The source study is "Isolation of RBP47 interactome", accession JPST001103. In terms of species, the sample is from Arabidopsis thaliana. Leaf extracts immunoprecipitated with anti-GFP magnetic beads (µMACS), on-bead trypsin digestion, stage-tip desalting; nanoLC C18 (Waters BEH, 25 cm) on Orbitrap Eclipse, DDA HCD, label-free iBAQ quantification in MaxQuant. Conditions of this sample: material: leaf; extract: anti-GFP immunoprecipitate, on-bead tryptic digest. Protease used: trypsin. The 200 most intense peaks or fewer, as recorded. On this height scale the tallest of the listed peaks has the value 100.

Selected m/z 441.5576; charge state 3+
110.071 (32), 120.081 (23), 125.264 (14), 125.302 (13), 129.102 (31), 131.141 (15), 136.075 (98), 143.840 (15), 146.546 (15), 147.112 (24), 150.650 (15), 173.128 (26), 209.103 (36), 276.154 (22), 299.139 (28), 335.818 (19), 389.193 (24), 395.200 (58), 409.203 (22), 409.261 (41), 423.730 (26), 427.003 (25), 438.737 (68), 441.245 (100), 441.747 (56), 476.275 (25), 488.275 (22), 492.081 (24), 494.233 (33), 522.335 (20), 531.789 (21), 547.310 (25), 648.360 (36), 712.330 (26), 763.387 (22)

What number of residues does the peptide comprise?
Residues: 12.

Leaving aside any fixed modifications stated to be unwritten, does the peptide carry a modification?
Modifications to report: none.

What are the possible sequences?
AHTTTYTATVEK
How sure: very high, 99%
Not ruled out: -

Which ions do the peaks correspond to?
immonium Y at 136.08, b2 at 209.10, y6 at 648.36, b5-H2O at 494.23, immonium H at 110.07, y1-H2O at 129.10, y4 at 476.28, y5 at 547.31, y1 at 147.11, y2 at 276.15

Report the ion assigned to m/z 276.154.
At m/z 276.154: y2, corresponding to the last 2 residues (EK), charge 1+.